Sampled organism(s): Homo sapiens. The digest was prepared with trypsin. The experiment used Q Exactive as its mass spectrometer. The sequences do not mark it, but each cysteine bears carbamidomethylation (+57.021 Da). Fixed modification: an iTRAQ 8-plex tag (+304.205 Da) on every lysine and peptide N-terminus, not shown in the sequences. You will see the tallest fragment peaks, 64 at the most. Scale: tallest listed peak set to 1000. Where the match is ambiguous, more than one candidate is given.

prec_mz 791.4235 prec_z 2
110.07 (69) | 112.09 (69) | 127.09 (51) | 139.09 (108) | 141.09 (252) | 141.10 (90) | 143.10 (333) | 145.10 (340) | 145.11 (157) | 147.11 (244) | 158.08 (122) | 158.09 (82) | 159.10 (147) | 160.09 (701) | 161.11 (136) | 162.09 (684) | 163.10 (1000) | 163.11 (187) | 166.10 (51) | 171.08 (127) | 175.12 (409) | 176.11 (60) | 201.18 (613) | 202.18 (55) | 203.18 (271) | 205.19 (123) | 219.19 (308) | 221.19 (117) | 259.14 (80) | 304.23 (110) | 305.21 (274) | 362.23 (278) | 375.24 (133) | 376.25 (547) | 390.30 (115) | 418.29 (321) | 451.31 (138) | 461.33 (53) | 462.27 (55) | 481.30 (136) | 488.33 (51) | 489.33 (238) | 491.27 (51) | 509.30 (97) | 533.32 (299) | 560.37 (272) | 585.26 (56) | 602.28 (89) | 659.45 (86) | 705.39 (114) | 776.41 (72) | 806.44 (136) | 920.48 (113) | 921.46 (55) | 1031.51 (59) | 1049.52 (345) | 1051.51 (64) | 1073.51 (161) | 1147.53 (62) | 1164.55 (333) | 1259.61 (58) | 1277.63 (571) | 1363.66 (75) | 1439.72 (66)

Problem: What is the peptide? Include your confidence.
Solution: IN[+0.9840]ENTGSVSVTR
ID confidence: 99%

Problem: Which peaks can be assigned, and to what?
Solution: 175.12 y1; 1049.52 y10; 1164.55 y11; 418.29 b1; 533.32 b2; 806.44 y8; 390.30 a1; 705.39 y7; 920.48 y9; 158.09 y1-NH3; 259.14 y2-NH3; 776.41 b4; 112.09 imm. R-NH3; 1147.53 y11-NH3; 1031.51 y10-H2O; 462.27 y4

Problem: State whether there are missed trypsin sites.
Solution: No, none.